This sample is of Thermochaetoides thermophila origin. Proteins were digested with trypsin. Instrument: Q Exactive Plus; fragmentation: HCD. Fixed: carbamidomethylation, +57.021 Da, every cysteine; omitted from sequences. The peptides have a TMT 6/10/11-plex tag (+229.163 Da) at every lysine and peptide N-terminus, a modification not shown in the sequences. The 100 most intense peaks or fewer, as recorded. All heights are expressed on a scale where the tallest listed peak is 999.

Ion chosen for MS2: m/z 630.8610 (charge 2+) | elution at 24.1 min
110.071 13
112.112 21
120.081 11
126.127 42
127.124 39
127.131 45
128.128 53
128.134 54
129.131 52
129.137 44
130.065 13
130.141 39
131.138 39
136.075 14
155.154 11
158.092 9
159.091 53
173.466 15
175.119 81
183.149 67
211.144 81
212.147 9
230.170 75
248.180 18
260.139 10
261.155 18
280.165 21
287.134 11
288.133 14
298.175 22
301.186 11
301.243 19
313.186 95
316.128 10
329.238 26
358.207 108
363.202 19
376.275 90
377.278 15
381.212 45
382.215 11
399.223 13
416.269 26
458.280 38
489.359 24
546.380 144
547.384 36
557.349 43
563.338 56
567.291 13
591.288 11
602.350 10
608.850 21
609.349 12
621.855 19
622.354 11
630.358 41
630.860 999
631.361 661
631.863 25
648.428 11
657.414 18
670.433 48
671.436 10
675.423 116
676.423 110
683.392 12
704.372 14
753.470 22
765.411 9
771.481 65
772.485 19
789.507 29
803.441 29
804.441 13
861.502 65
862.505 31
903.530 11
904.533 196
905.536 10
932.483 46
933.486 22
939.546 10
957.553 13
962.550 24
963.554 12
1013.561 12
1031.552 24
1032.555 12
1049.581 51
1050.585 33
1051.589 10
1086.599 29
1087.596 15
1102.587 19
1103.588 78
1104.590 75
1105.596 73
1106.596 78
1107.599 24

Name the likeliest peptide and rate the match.
VEVITWER - 0.99

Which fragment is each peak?
630.860 (parent^2), 631.361 (parent^2 iso1), 175.119 (y1), 230.170 (whole tag), 771.481 (b5), 128.134 (reporter), 159.091 (Imm-W), 128.128 (reporter), 129.131 (reporter), 670.433 (b4), 932.483 (y7), 127.131 (reporter), 129.137 (reporter), 557.349 (b3), 126.127 (reporter), 130.141 (reporter), 127.124 (reporter), 131.138 (reporter), 458.280 (b2), 803.441 (y6), 1086.599 (b7), 329.238 (b1), 631.863 (parent^2 iso2), 933.486 (y7 iso1), 753.470 (b5-H2O), 621.855 (parent-H2O^2), 772.485 (b5 iso1), 301.243 (a1), 1087.596 (b7 iso1), 704.372 (y5), 957.553 (b6), 804.441 (y6 iso1), 622.354 (parent-H2O^2 iso1), 287.134 (y2-NH3), 591.288 (y4), 939.546 (b6-H2O), 671.436 (b4 iso1), 158.092 (y1-NH3)

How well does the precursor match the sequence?
Since the calculated m/z is 630.8611, the error works out to -0.2 ppm.

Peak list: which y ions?
y1, y4, y5, y6 and y7.

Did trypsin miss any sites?
Missed sites: 0.

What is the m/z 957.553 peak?
m/z 957.553 corresponds to b6, i.e. the first 6 residues (VEVITW), charge 1+.